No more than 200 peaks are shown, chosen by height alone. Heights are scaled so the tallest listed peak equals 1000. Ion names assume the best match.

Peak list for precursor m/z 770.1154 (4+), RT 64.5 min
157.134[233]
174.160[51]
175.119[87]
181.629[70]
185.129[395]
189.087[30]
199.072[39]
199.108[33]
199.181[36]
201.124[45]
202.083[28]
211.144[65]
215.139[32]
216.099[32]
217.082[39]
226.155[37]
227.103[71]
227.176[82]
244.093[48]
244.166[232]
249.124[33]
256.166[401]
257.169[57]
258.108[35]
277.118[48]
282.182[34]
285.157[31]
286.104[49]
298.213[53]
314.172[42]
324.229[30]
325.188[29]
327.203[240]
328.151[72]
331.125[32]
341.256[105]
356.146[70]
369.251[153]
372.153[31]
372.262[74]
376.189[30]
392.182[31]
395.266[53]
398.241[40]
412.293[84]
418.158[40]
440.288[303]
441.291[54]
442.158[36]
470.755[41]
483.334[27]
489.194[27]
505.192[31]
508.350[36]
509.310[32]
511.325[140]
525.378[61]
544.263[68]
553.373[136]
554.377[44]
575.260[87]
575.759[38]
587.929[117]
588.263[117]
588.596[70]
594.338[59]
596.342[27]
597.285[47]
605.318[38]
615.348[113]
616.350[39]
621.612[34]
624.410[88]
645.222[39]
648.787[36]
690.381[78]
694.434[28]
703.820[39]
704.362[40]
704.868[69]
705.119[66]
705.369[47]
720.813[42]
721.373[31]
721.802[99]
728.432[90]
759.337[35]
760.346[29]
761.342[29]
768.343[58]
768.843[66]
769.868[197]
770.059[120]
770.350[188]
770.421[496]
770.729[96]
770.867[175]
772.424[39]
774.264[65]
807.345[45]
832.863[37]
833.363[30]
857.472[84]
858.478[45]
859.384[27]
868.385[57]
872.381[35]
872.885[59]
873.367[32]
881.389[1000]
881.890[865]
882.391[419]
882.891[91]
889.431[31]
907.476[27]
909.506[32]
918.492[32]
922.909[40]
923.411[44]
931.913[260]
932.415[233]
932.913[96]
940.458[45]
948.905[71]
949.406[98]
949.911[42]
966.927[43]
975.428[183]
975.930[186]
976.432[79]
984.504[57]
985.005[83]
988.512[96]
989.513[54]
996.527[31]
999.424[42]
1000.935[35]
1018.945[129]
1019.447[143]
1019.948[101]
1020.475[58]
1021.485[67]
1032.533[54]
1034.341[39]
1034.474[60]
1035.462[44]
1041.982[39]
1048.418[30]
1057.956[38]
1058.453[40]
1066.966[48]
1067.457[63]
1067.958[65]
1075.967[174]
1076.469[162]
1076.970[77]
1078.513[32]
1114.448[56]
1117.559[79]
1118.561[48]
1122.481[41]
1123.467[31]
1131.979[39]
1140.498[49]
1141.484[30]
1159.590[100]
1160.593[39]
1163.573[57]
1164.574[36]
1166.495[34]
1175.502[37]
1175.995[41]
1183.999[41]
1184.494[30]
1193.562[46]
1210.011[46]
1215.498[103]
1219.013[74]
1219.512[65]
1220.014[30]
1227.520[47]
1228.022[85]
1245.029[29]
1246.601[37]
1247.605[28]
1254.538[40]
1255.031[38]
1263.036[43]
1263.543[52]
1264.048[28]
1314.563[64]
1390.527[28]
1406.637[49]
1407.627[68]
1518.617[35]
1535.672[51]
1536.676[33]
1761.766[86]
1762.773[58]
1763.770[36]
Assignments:
mz,ion
244.17,y(2) +PK
372.26,y(3) +K
615.35,y(5) +NE
728.43,y(6) +I
857.47,y(7) +E
988.51,y(8) +M
1117.56,y(9) +E
1246.60,y(10) +E
1406.64,y(11) +C[Carbamidomethyl]
703.82,y(11)++
1535.67,y(12) +E
768.34,y(12)++
832.86,y(13)++ +E
1761.77,y(14) +P
881.39,y(14)++
587.93,y(14)+++
931.91,y(15)++ +T
621.61,y(15)+++
975.43,y(16)++ +S
1018.95,y(17)++ +S
1075.97,y(18)++ +N
1140.50,y(19)++ +E
1184.00,y(20)++ +S
1227.52,y(21)++ +S
1263.04,y(22)++ +A
185.13,b(2) +LA
256.17,b(3) +A
369.25,b(4) +L
440.29,b(5) +A
553.37,b(6) +L
624.41,b(7) +A
226.16,y(2)-H2O
759.34,y(12)-H2O++
872.38,y(14)-H2O++
922.91,y(15)-H2O++
1066.97,y(18)-H2O++
1131.98,y(19)-NH3++
1175.50,y(20)-NH3++
1219.01,y(21)-NH3++
909.51,b(10)-H2O
157.13,a(2)
341.26,a(4)
412.29,a(5)
525.38,a(6)
189.09,internal-ST
199.07,internal-SE-H2O
199.11,internal-TP
202.08,internal-NS
216.10,internal-EN-CO
217.08,internal-SE
227.10,internal-PE
244.09,internal-EN
298.21,internal-LAL
327.20,internal-AALA
328.15,internal-TPE
331.13,internal-SEN
356.15,internal-PEE
418.16,internal-SSEN
645.22,internal-PEEC[Carbamidomethyl]E
774.26,internal-PEEC[Carbamidomethyl]EE
257.17,b(3) 13C
441.29,b(5) 13C
554.38,b(6) 13C
588.26,y(14)+++ 13C
588.60,y(14)+++ 13C2
616.35,y(5) 13C
768.84,y(12)++ 13C
833.36,y(13)++ 13C
858.48,y(7) 13C
872.89,y(14)-H2O++ 13C
881.89,y(14)++ 13C
882.39,y(14)++ 13C2
882.89,y(14)++ 13C3
923.41,y(15)-H2O++ 13C
932.42,y(15)++ 13C
932.91,y(15)++ 13C2
975.93,y(16)++ 13C
976.43,y(16)++ 13C2
989.51,y(8) 13C
1019.45,y(17)++ 13C
1019.95,y(17)++ 13C2
1076.47,y(18)++ 13C
1076.97,y(18)++ 13C2
1118.56,y(9) 13C
1176.00,y(20)-NH3++ 13C
1184.49,y(20)++ 13C
1219.51,y(21)-NH3++ 13C
1220.01,y(21)-NH3++ 13C2
1228.02,y(21)++ 13C
1247.61,y(10) 13C
1263.54,y(22)++ 13C
1264.05,y(22)++ 13C2
1536.68,y(12) 13C
1762.77,y(14) 13C
1763.77,y(14) 13C2
Possible identities:
  LAALALASSENSSTPEEC[Carbamidomethyl]EEMEINEKPK: very strong, 99%
Modifications: carbamidomethylation on C18
Theoretical neutral mass: 3076.4217 Da
Precursor mass error: +3.5 ppm
Explained intensity: 63%
Bond coverage: 24 of 27
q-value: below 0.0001
Organism: Cricetulus griseus
Precursor neutral mass: 3076.432 Da
Stretches of unproven order: L1-A2, N24-E25, P27-K28
Another precursor seems to contribute: LLVTDMSDAEQYR (2+, m/z 770.87): y(1) 175.12, b(2) 227.18, y(7) 868.39, y(8) 999.42, y(9) 1114.45, y(10) 1215.50, y(11) 1314.56

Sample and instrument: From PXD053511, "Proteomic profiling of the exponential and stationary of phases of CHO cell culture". Derived from Cricetulus griseus. Recorded for this sample: strain: CHO-K1GS (non-antibody producing); material: cell pellet; medium: CD FortiCHO with 4 mM L-glutamine; treatment: cycloheximide before harvest; dose: 100 µg/ml for 5 min; time: 96 h (exponential phase). The sample was digested using trypsin. Run on Orbitrap Eclipse, fragmented with HCD.